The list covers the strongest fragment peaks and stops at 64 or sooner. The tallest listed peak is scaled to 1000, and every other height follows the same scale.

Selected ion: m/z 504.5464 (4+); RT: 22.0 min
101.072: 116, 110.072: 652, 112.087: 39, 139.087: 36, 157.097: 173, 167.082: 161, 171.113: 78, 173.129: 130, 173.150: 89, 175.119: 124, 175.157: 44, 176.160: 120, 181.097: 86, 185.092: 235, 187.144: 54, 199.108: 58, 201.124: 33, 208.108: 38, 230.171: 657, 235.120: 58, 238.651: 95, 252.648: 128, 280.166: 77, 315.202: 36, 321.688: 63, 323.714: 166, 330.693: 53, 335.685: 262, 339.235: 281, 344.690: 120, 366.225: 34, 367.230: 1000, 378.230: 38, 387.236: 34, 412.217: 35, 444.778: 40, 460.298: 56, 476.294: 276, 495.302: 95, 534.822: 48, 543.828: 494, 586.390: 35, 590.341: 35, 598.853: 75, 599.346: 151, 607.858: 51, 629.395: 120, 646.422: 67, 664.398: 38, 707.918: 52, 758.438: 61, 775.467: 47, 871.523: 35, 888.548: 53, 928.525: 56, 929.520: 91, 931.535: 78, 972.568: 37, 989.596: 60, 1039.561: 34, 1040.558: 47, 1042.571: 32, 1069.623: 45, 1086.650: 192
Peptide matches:
- [TMT6plex]-HHPSIQPTLEGGK[TMT6plex]R, confident
Modifications: a TMT 6/10/11-plex tag on the N-terminus and a TMT 6/10/11-plex tag on K13
Elemental formula: C83[13C]8H149N25[15N]2O24
Calculated mass: 2014.1478 Da
Share of listed intensity explained: 85%
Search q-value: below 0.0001
Source protein: Electron transfer flavoprotein-ubiquinone oxidoreductase, mitochondrial (Etfdh, Q921G7)
Species: Mus musculus
Identified fragments:
101.072: 116 imm Q, 110.072: 652 imm H, 112.087: 39 imm R-NH3, 139.087: 36 n/a, 157.097: 173 internal PS-CO, 167.082: 161 internal PS-H2O, 171.113: 78 internal PT-CO, 173.129: 130 internal SI-CO, 173.150: 89 n/a, 175.119: 124 y1, 175.157: 44 n/a, 176.160: 120 n/a, 181.097: 86 internal PT-H2O, 185.092: 235 internal PS, 187.144: 54 n/a, 199.108: 58 internal PT, 201.124: 33 internal SI, 208.108: 38 n/a, 230.171: 657 whole tag, 235.120: 58 internal HP, 238.651: 95 n/a, 252.648: 128 b2^2, 280.166: 77 n/a, 315.202: 36 y4-NH3^2, 321.688: 63 n/a, 323.714: 166 y4^2, 330.693: 53 n/a, 335.685: 262 b4-H2O^2, 339.235: 281 a1, 344.690: 120 b4^2, 366.225: 34 n/a, 367.230: 1000 b1, 378.230: 38 n/a, 387.236: 34 n/a, 412.217: 35 n/a, 444.778: 40 y6^2, 460.298: 56 n/a, 476.294: 276 a2, 495.302: 95 y7^2, 534.822: 48 y8-H2O^2, 543.828: 494 y8^2, 586.390: 35 n/a, 590.341: 35 n/a, 598.853: 75 y9-H2O^2, 599.346: 151 y9-NH3^2, 607.858: 51 y9^2, 629.395: 120 y4-NH3, 646.422: 67 y4, 664.398: 38 y10^2, 707.918: 52 y11^2, 758.438: 61 y5-NH3, 775.467: 47 y5, 871.523: 35 y6-NH3, 888.548: 53 y6, 928.525: 56 n/a, 929.520: 91 b6, 931.535: 78 n/a, 972.568: 37 y7-NH3, 989.596: 60 y7, 1039.561: 34 n/a, 1040.558: 47 n/a, 1042.571: 32 n/a, 1069.623: 45 y8-NH3, 1086.650: 192 y8

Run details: Species of origin: Mus musculus. Sample details: material: skeletal muscle. The peptides result from digestion with trypsin. Acquisition instrument: Q Exactive HF.